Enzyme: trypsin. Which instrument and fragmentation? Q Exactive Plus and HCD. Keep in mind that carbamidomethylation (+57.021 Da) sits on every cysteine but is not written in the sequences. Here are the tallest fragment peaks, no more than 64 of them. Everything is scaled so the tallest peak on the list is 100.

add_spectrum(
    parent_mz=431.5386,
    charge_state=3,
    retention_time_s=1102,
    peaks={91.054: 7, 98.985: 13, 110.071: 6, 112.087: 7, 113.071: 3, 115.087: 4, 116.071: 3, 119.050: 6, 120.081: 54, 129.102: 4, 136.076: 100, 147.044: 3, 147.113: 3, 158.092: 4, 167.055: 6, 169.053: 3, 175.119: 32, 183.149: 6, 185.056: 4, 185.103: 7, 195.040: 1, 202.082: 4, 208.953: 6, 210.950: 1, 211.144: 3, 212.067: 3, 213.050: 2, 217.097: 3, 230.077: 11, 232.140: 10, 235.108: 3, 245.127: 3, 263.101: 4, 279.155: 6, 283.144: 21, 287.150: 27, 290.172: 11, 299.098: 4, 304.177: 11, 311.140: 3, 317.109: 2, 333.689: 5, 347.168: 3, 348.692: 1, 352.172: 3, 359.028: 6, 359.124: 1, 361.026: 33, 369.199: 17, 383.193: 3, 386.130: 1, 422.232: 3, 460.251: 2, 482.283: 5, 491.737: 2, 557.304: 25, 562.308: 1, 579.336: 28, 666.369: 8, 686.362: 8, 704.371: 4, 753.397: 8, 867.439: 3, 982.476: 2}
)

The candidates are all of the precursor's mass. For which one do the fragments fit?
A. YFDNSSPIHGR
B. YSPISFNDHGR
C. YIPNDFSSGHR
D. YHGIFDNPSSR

Candidate A. Compare the matched b and y ions: 14 for A, 4 for B, 3 for C and 1 for D.

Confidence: 99%
Labelled peaks: Imm-Y = 136.08 | Imm-F = 120.08 | y1 = 175.12 | y5 = 579.34 | a2 = 283.14 | y3 = 369.20 | y5(2+) = 290.17 | int. DN = 230.08 | y2 = 232.14 | y6 = 666.37 | y7 = 753.40 | y3(2+) = 185.10 | Imm-R-NH3 = 112.09 | Imm-H = 110.07 | int. PI-CO = 183.15 | y6(2+) = 333.69 | y4 = 482.28 | y1-NH3 = 158.09 | int. FD = 263.10 | int. DNS-H2O = 299.10 | int. NS = 202.08 | int. PI = 211.14 | int. FD-CO = 235.11 | y8 = 867.44 | y3-NH3 = 352.17 | b2 = 311.14 | int. DNS = 317.11 | y9(2+) = 491.74 | y9 = 982.48 | y5-NH3 = 562.31